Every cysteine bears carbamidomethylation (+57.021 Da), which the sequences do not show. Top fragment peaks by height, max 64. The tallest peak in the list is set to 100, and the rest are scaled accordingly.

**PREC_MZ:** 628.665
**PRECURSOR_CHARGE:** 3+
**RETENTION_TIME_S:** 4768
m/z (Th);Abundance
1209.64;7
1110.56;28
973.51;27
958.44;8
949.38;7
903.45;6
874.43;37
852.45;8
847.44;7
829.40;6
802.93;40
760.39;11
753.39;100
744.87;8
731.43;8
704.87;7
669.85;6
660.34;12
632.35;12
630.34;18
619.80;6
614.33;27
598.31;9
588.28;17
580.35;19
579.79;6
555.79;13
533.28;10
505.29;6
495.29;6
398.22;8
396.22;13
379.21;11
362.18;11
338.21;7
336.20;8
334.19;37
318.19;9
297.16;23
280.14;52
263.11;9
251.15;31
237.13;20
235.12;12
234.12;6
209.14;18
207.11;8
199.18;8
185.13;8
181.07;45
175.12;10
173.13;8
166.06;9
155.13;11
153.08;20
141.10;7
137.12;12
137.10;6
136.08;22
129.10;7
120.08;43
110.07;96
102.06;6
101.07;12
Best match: [+43.0058]-HVVPAQVHVNGGALASER [0.99]
Modifications: carbamylation on the N-terminus | Protein match: Tensin-1 (TNS1, Q9HBL0) | Residues: 604-621 | Organism: Homo sapiens | Residues the ladder does not order: A5-Q6, G11-E17
What each peak is: {"y1 +R": 175.12, "y8": 760.39, "y9 +N": 874.43, "y10 +V": 973.51, "y11 +H": 1110.56, "y11^2": 555.79, "y12 +V": 1209.64, "y14^2 +AQ": 704.87, "y15^2 +P": 753.39, "y16^2 +V": 802.93, "y17^2 +V": 852.45, "b1 +[+43.0058]-H": 181.07, "b2 +V": 280.14, "b3 +V": 379.21, "y13-H2O^2": 660.34, "y15-NH3^2": 744.87, "a1": 153.08, "AL internal": 185.13, "VH-CO internal": 209.14, "VH internal": 237.13, "PAQ internal": 297.16, "VHV internal": 336.20, "VPAQ internal": 396.22, "PAQVH internal": 533.28, "PAQVHV internal": 632.35, "immonium Q": 101.07, "immonium E": 102.06, "immonium H": 110.07}

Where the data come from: Organism(s): Homo sapiens. Sample conditions: material: cultured cells; method: SILAC triplex (light, medium, heavy), Q Exactive HCD DDA; mixed cell types: embryonic stem cells, embryonic stem cell-derived MSC, bone marrow-derived MSC; extract: chromatin-bound protein fraction; fraction: 8. Proteins were subjected to digestion with trypsin. Which fragmentation method? HCD.